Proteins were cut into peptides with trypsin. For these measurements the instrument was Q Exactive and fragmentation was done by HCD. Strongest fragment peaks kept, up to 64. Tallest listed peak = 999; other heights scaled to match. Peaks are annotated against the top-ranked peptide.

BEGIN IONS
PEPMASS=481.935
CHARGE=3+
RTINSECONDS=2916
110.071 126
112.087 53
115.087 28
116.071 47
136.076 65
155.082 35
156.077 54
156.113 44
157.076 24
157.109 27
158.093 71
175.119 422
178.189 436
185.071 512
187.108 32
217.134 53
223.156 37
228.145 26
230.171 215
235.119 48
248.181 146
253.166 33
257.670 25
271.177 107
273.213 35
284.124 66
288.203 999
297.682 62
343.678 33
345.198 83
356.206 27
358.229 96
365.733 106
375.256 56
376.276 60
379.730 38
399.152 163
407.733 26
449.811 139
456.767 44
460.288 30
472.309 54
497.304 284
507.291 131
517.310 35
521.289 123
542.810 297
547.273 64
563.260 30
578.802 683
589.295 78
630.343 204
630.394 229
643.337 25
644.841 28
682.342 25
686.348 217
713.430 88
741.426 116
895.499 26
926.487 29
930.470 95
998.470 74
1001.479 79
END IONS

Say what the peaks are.
ion	m/z
y1 +R	175.119
y2 +I	288.203
y5 +GED	589.295
y6 +P	686.348
y6^2	343.678
y8 +PF	930.470
b1 +(+229.16)-Q	358.229
b2^2 +R	257.670
b4^2 +PF	379.730
b6^2 +PG	456.767
b7^2 +E	521.289
b8^2 +D	578.802
y1-H2O	157.109
y1-NH3	158.093
y2-NH3	271.177
b2-NH3	497.304
b3-NH3^2	297.682
b4-NH3	741.426
b6-NH3	895.499
internal PG	155.082
internal PGE	284.124
internal PGED	399.152
immonium R-NH3	112.087
intact tag	230.171

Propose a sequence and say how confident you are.
(+229.16)-QRPFPGEDIR
Match probability: 0.99

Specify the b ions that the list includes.
b1, b2, b4, b6, b7 and b8.